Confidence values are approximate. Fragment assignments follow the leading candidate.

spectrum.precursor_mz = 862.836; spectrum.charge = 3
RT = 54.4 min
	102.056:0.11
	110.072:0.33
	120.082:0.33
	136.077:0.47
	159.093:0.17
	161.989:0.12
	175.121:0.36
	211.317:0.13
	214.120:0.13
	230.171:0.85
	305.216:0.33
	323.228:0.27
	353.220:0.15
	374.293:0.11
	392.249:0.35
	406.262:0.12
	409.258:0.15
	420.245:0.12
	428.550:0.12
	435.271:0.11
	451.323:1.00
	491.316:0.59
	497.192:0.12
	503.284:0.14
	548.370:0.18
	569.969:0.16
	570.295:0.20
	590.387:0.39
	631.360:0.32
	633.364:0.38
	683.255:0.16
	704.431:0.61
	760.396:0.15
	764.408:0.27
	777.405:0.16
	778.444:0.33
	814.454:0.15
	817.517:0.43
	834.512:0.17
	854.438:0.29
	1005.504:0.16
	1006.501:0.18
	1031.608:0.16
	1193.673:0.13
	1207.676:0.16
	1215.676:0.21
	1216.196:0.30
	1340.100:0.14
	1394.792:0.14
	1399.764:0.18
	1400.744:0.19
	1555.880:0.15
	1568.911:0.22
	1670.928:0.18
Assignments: 175.121 -> y1; 631.360 -> y5; 760.396 -> y6; 1555.880 -> y10; 778.444 -> y10 2+; 1670.928 -> y11; 392.249 -> b1; 491.316 -> b2; 590.387 -> b3; 704.431 -> b4; 817.517 -> b5; 1031.608 -> b7; 1394.792 -> b10; 102.056 -> immonium E; 136.077 -> immonium Y; 305.216 -> whole tag
Call: (+304.21)-SVVNLVDSIYK(+304.21)EQLNTR (0.99)
Modifications: a TMTpro tag on the N-terminus and a TMTpro tag on K11
Molecular formula: C102[13C]14H194N26[15N]4O35
Monoisotopic mass: 2585.4674 Da
Explained intensity: 38%
Protein match: Disintegrin and metalloproteinase domain-containing protein 23 (Adam23, Q9R1V7)
Measured neutral mass: 2585.486 Da
Residues the ladder does not order: S8-Y10, Q13-T16

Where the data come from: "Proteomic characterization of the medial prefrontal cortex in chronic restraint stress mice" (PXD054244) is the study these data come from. Taxonomy: Mus musculus. Sample conditions: material: medial prefrontal cortex. Peptides were produced with trypsin as the protease. The spectra were recorded on Orbitrap Fusion Lumos.